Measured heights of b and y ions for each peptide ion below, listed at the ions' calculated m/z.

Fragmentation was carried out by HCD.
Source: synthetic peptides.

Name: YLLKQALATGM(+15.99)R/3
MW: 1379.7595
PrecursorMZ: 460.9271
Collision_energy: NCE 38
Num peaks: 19
175.119 58 y1
190.092 2 y3++
240.615 11 y4++
277.155 98 b2
322.154 8 y2
359.218 4 b6++
379.176 69 y3
390.239 13 b3
480.223 96 y4
496.271 9 y9++
518.334 11 b4
551.261 100 y5
609.355 2 y11++
646.392 29 b5
664.345 18 y6
717.429 63 b6
735.382 23 y7
830.513 6 b7
863.440 20 y8

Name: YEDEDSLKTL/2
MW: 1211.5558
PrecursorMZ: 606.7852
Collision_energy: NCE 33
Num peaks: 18
132.102 19 y1
233.150 55 y2
293.113 100 b2
361.245 79 y3
408.140 40 b3
474.329 13 y4
537.183 7 b4
541.238 2 b9++
561.361 19 y5
652.210 6 b5
676.388 22 y6
739.242 7 b6
805.430 18 y7
852.326 4 b7
920.457 89 y8
980.421 2 b8
1049.500 35 y9
1081.468 6 b9

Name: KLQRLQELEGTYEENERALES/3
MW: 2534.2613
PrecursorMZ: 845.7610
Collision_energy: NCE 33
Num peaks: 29
106.050 19 y1
235.092 11 y2
242.186 7 b2
384.248 13 b6++
448.769 80 b7++
505.311 59 b8++
526.346 23 b4
569.833 54 b9++
575.315 37 y5
598.343 49 b10++
639.430 10 b5
648.867 35 b11++
704.357 21 y6
767.489 34 b6
794.920 16 b13++
818.400 75 y7
859.441 10 b14++
896.531 72 b7
947.443 93 y8
1009.615 28 b8
1059.035 15 b17++
1076.485 100 y9
1094.553 10 b18++
1138.658 31 b9
1147.548 20 y19++
1151.095 18 b19++
1204.090 21 y20++
1239.549 59 y10
1397.618 39 y12

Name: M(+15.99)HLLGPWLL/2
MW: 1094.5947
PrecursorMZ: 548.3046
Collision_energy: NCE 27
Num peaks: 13
132.102 14 y1
245.186 23 y2
285.102 3 b2
333.176 4 b6++
398.186 10 b3
426.215 21 b7++
482.757 12 b8++
511.270 14 b4
568.291 18 b5
585.340 2 y5
665.344 9 b6
851.423 100 b7
964.507 17 b8

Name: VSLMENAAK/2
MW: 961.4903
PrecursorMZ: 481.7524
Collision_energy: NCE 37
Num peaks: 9
147.113 87 y1
187.108 53 b2
218.150 26 y2
289.187 31 y3
403.230 47 y4
532.273 60 y5
663.313 100 y6
776.397 44 y7
863.429 64 y8